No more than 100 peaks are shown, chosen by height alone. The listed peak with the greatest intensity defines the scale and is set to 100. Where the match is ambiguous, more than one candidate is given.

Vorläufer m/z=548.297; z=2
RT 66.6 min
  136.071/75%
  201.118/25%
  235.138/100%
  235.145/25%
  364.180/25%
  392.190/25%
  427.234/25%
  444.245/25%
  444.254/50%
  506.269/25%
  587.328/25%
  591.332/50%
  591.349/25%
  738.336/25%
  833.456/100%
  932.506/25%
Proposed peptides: {"YVEIFPATR": "confident"}
PTMs: none; Calculated mass: 1094.5760 Da; Cleavages seen: 4 of 8; From protein: RRM domain-containing protein (CHLRE_17g741850v5, A8JE98); Residues: 271-279; Species: Chlamydomonas reinhardtii; Observed mass: 1094.579 Da
Fragment matches:
| m/z | ion |
|---|---|
| 444.254 | y4 |
| 591.332 | y5 |
| 833.456 | y7 |
| 932.506 | y8 |
| 427.234 | y4-NH3 |
| 235.145 | a2 |
| 364.180 | a3 |

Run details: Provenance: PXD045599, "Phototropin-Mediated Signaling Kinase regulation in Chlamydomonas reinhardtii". Sample organism: Chlamydomonas reinhardtii. The digestion used trypsin. The instrument in this experiment was TripleTOF 5600.